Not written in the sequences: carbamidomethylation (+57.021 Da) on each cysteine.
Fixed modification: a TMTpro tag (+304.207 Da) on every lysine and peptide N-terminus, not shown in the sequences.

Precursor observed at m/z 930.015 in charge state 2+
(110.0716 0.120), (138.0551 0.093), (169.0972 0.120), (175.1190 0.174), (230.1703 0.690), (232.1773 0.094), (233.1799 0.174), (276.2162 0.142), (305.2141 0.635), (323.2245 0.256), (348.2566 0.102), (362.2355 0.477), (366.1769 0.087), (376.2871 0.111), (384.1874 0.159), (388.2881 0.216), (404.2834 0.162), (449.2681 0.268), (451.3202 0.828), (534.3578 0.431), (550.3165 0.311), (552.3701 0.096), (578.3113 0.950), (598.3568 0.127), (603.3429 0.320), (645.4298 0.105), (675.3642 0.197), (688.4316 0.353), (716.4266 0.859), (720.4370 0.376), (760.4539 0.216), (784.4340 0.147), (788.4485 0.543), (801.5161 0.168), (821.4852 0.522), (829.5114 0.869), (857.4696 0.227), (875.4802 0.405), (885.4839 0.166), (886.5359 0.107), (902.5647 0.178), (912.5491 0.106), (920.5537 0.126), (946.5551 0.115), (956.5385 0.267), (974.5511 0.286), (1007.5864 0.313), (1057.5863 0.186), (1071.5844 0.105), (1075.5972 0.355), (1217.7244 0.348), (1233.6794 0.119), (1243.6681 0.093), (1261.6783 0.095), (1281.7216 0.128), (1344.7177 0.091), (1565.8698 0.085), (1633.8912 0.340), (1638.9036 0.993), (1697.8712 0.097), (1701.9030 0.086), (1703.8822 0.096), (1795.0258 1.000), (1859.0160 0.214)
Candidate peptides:
  GSEPISVTWM(+15.99)K [99%]
Monoisotopic mass: 1858.0156 Da; Matched intensity: 53%; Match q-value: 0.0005; From protein: Titin (TTN, Q8WZ42); Protein positions: 4876-4886; Observed mass: 1858.015 Da
What each peak is:
m/z 451.3202: y1 +K
m/z 598.3568: y2 +M(+15.99)
m/z 784.4340: y3 +W
m/z 885.4839: y4 +T
m/z 1071.5844: y6 +SV
m/z 1281.7216: y8 +PI
m/z 362.2355: b1 +G
m/z 449.2681: b2 +S
m/z 578.3113: b3 +E
m/z 675.3642: b4 +P
m/z 788.4485: b5 +I
m/z 875.4802: b6 +S
m/z 974.5511: b7 +V
m/z 1075.5972: b8 +T
m/z 1261.6783: b9 +W
m/z 534.3578: y2-CH4SO
m/z 720.4370: y3-CH4SO
m/z 821.4852: y4-CH4SO
m/z 920.5537: y5-CH4SO
m/z 1007.5864: y6-CH4SO
m/z 1217.7244: y8-CH4SO
m/z 857.4696: b6-H2O
m/z 956.5385: b7-H2O
m/z 1057.5863: b8-H2O
m/z 1243.6681: b9-H2O
m/z 1344.7177: b10-CH4SO
m/z 550.3165: a3
m/z 760.4539: a5
m/z 946.5551: a7
m/z 1233.6794: a9
m/z 1859.0160: parent
m/z 305.2141: cleaved tag

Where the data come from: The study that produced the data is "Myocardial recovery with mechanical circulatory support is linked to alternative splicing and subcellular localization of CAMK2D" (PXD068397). The sample is from Homo sapiens. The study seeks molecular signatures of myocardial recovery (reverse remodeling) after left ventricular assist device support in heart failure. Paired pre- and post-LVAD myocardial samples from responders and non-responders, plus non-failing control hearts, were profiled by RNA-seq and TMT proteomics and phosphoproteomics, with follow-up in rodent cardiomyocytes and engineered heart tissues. Enzyme: trypsin. Analysis was carried out on Q Exactive HF-X. These are deconvoluted peaks, so an ion of higher charge, the precursor included, can appear at its 1+ m/z.